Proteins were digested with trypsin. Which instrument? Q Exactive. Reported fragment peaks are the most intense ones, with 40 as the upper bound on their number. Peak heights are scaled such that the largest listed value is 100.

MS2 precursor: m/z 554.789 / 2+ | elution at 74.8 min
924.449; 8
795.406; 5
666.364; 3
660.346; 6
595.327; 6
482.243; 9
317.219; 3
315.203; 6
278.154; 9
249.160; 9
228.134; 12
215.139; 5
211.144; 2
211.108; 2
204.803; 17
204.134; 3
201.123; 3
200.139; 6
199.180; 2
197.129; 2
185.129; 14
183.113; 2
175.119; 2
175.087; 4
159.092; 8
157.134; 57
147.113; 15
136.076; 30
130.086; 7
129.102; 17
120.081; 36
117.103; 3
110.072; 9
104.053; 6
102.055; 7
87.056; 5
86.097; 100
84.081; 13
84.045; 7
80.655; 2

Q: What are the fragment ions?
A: y1+ +K (147.113); y2+ +M (278.154); y4+ +GF (482.243); y5+ +L (595.327); y6+ +A (666.364); y7+ +E (795.406); y8+ +E (924.449); b2+ +AL (185.129); y1-H2O+ (129.102); y1-NH3+ (130.086); a2+ (157.134); imm. E-H2O (84.045); imm. K-NH3 (84.081); imm. L/I (86.097); imm. E (102.055); imm. M (104.053); imm. F (120.081)

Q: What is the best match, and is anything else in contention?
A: {"ALEEALGFMK": "confident, 99%"}

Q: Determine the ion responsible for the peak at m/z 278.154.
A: That's y2+ at m/z 278.154, in other words the last 2 residues (MK), charge 1+.

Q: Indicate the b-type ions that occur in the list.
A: b2.

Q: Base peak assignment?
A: m/z 86.097 = imm. L/I; the immonium ion of leucine or isoleucine.

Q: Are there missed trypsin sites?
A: Count: 0.